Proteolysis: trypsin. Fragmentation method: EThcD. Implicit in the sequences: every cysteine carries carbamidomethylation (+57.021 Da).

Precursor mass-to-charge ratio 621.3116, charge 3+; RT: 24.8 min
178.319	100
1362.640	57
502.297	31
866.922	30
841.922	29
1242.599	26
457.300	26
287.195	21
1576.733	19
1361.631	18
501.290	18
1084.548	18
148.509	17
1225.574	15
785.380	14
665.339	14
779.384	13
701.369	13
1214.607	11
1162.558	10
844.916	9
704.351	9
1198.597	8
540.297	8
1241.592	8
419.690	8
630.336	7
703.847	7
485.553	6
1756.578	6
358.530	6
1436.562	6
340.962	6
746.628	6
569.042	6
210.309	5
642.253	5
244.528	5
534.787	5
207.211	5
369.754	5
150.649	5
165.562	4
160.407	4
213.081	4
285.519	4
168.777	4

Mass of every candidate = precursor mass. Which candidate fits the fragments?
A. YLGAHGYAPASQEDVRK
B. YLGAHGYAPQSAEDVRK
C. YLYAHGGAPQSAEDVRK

C

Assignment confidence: confident
Ion assignments: 1362.64 c13, 502.30 z4+H, 866.92 c16++, 841.92 z16++, 287.20 z2, 1576.73 c15, 1361.63 c13-H, 501.29 z4, 1084.55 z10, 785.38 z15++, 665.34 c5, 779.38 c7, 701.37 z6, 1214.61 y12, 1162.56 c11, 704.35 z14++ 13C, 1198.60 z12, 630.34 z5, 703.85 z14++